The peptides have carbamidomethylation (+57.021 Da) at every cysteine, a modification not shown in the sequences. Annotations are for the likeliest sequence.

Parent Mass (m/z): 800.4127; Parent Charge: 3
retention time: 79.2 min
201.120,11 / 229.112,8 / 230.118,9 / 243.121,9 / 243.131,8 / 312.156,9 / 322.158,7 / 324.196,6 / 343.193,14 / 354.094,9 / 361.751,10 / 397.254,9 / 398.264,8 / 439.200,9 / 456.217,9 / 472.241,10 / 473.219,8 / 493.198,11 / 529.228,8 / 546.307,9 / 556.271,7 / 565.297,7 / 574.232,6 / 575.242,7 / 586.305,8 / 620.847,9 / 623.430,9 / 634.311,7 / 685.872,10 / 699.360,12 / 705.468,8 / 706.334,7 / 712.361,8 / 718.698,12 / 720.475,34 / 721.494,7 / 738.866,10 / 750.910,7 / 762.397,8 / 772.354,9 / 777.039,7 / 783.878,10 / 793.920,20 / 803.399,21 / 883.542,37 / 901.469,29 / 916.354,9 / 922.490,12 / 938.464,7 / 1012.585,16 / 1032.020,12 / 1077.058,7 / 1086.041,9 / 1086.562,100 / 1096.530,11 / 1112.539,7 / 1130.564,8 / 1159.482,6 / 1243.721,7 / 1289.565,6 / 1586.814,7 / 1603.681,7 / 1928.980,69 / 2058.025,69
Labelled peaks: 397.254 y3 +HLK; 623.430 y5 +II; 720.475 y6 +P; 883.542 y7 +Y; 1012.585 y8 +E; 620.847 y10^2 +DL; 1928.980 y16; 2058.025 y17 +E; 1086.041 y18^2 +L; 901.469 b8; 1077.058 y18-H2O^2; 324.196 b3-H2O; 201.120 a2
Peptide: DLLEETISEEDLEYPIIHLK
Chance of being right: 0.99
Elemental formula: C108H171N23O38 | Error: +0.3 ppm | Share of listed intensity explained: 36% | Cleavages seen: 10 of 19 | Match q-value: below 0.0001 | Neutral mass: 2398.216 Da | Order taken from the database: D1-L2, E5-S8, D11-L12, H18-K20

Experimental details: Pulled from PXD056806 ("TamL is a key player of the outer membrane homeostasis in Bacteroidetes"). Sample source (organism): Flavobacterium johnsoniae. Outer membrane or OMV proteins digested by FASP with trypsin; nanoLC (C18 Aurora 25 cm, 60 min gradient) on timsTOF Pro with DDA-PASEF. Conditions of this sample: medium: CYE medium. Digested with trypsin. MS/MS acquired on timsTOF Pro.